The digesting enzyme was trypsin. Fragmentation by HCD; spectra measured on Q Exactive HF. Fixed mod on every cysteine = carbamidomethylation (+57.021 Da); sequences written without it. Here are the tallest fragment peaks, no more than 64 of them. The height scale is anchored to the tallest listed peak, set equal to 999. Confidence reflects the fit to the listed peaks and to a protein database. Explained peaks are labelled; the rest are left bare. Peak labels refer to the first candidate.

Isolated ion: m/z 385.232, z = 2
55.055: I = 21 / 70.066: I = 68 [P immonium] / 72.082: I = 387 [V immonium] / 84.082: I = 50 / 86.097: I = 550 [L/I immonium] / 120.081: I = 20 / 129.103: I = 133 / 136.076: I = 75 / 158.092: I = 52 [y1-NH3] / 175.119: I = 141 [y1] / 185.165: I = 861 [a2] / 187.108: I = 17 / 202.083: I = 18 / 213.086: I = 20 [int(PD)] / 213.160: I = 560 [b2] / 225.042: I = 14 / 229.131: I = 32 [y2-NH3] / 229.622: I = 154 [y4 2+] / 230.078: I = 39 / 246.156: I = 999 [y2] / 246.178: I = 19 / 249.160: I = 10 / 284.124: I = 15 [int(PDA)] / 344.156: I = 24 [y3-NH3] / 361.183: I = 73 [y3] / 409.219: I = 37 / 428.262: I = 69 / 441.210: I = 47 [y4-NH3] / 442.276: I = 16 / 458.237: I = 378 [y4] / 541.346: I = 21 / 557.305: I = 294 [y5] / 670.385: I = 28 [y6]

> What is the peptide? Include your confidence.
VIVPDAR [near certain, 99%]

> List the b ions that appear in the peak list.
b2.

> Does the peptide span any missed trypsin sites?
It has none.

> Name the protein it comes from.
Obg-like ATPase 1 (BJF96_g7614, A0A2J8BWH0), residues 63 to 69 (shared; other genes: 1).

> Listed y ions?
y1, y2, y3, y4, y5 and y6.